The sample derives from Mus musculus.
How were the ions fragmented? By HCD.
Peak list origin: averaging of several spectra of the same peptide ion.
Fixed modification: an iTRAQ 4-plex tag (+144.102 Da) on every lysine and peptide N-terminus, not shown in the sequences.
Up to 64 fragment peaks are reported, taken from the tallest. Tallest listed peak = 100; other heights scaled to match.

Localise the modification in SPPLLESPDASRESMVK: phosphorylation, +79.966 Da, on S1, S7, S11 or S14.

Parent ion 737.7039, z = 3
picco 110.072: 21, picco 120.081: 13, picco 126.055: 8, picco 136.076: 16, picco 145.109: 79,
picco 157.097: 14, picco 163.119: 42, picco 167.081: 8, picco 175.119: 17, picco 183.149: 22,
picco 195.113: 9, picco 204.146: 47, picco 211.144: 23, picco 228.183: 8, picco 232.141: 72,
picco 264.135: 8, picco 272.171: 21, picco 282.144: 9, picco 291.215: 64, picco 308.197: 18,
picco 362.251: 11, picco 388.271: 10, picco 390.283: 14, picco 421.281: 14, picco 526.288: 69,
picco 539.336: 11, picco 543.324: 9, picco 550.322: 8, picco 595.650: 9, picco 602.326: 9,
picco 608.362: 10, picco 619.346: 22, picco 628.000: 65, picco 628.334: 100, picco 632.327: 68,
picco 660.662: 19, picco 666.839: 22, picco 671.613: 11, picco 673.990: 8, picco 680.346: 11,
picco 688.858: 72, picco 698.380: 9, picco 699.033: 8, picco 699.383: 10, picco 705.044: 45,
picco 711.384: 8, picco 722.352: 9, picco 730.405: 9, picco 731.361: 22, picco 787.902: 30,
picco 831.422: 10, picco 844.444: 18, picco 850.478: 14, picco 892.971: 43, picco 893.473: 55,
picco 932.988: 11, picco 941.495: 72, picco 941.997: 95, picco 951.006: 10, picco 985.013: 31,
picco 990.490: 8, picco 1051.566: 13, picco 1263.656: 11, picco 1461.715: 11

There is a fit between y8^2 at 526.288, y10^2 at 632.327 and y8 at 1051.566 and S7, and none between y8^2 at 526.288, y10^2 at 632.327 and y8 at 1051.566 and S11. b1 at 232.141, b4 at 539.336 and y16^2 at 990.490: consistent with S7, not with S1. What is seen for y8^2 at 526.288, y10^2 at 632.327 and y8 at 1051.566 fits S7 and does not fit S14. S7 is the site: SPPLLES(+79.97)PDASRESMVK.

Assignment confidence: secure, 99%
Fragment assignments: intact tag (145.109); internal-PL-28 (183.149); internal-PP (195.113); a1 (204.146); internal-PL (211.144); b1 (232.141); y1 (291.215); internal-PPL (308.197); y2 (390.283); internal-PPLL (421.281); y8^2 (526.288); b4 (539.336); internal-PPLLE (550.322); y4 (608.362); y10^2 (632.327); y16^3 (660.662); y11-98^2 (666.839); precursor-98^3 (705.044); y12-98^2 (731.361); y13-98^2 (787.902); y14-98^2 (844.444); b7-98 (850.478); y15-98^2 (892.971); y15-98^2 iso1 (893.473); y16-98^2 (941.495); y16-98^2 iso1 (941.997); y16^2 (990.490); y8 (1051.566); y10 (1263.656); y12-98 (1461.715)